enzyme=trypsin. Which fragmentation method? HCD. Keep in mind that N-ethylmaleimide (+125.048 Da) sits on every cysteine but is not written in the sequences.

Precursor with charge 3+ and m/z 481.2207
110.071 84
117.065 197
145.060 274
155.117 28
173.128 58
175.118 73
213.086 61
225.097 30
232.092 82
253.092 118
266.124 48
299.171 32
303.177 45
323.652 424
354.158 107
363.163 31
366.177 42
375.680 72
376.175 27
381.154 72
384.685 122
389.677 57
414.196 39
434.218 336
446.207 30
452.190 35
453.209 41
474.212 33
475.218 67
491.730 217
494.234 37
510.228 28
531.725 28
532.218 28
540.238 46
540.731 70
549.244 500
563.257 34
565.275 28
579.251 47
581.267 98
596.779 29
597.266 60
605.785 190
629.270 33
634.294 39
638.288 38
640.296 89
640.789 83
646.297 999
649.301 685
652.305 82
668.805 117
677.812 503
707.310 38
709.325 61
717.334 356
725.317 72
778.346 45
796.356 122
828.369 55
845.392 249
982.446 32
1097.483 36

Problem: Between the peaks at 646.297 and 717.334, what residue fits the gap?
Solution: The step is 71.037; alanine (A) has residue mass 71.037 and matches it.

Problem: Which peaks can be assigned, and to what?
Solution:
175.118: y1
303.177: y2
434.218: y3
549.244: y4
646.297: y5
323.652: y5++
717.334: y6
845.392: y7
982.446: y8
491.730: y8++
1097.483: y9
605.785: y10++
649.301: y11++
677.812: y12++
145.060: b2
232.092: b3
597.266: b6
725.317: b7
363.163: b7++
796.356: b8
532.218: y4-NH3
629.270: y5-NH3
828.369: y7-NH3
414.196: y7-H2O++
540.238: y9-H2O++
540.731: y9-NH3++
596.779: y10-H2O++
640.296: y11-H2O++
640.789: y11-NH3++
668.805: y12-H2O++
579.251: b6-H2O
707.310: b7-H2O
354.158: b7-H2O++
778.346: b8-H2O
389.677: b8-H2O++
117.065: a2
475.218: parent-H2O+++
213.086: internal-PD
225.097: internal-DH-CO
253.092: internal-DH
266.124: internal-HQ
366.177: internal-IDH
381.154: internal-DHQ
452.190: internal-DHQA
453.209: internal-SIDH
494.234: internal-IDHQ
110.071: imm(H)

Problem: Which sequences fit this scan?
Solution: SGSIDHQAPDMQR [99%]

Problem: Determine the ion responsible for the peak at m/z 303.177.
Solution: The ion at m/z 303.177 is y2, corresponding to the last 2 residues (QR), charge 1+.

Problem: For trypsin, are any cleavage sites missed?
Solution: Zero missed sites.

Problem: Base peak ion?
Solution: The ion at m/z 646.297 is y5, corresponding to the last 5 residues (PDMQR), charge 1+.